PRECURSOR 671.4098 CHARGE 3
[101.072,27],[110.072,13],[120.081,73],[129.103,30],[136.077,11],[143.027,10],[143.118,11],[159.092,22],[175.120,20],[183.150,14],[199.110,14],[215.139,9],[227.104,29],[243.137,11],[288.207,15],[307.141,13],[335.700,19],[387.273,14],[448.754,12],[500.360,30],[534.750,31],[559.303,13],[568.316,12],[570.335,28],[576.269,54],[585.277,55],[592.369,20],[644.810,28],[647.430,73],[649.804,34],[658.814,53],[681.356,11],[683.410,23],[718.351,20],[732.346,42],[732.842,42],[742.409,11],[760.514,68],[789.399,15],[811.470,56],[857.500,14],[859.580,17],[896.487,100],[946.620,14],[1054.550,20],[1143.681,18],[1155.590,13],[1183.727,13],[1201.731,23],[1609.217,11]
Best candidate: KLAEQLQPGTSVLFVLIR
Estimated probability: 98%
Modifications: none
Elemental formula: C93H158N24O25
Monoisotopic mass: 2011.1830 Da
Precursor error: +12.2 ppm
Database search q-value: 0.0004
Ions assigned:
[101.072,27] immonium Q,[110.072,13] unassigned,[120.081,73] immonium F,[129.103,30] unassigned,[136.077,11] unassigned,[143.027,10] unassigned,[143.118,11] unassigned,[159.092,22] unassigned,[175.120,20] y1,[183.150,14] unassigned,[199.110,14] unassigned,[215.139,9] unassigned,[227.104,29] unassigned,[243.137,11] unassigned,[288.207,15] y2,[307.141,13] unassigned,[335.700,19] unassigned,[387.273,14] unassigned,[448.754,12] unassigned,[500.360,30] y4,[534.750,31] unassigned,[559.303,13] unassigned,[568.316,12] b11-H2O++,[570.335,28] b5,[576.269,54] unassigned,[585.277,55] unassigned,[592.369,20] y11-H2O++,[644.810,28] unassigned,[647.430,73] y5,[649.804,34] unassigned,[658.814,53] unassigned,[681.356,11] unassigned,[683.410,23] b6,[718.351,20] unassigned,[732.346,42] unassigned,[732.842,42] unassigned,[742.409,11] unassigned,[760.514,68] y6,[789.399,15] unassigned,[811.470,56] b7,[857.500,14] unassigned,[859.580,17] y7,[896.487,100] unassigned,[946.620,14] y8,[1054.550,20] unassigned,[1143.681,18] unassigned,[1155.590,13] unassigned,[1183.727,13] y11-H2O,[1201.731,23] y11,[1609.217,11] unassigned

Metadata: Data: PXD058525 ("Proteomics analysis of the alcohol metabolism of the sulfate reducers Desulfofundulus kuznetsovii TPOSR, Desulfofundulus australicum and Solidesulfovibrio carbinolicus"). Sample conditions: material: cells; genotype: wild type; treatment: electron donor: methanol; dose: 20 mM; medium: sulfate basal medium with cobalt and vitamin B12; time: mid-exponential phase. enzyme=trypsin. Fragmentation was carried out by HCD, with Orbitrap Exploris 480 as the instrument.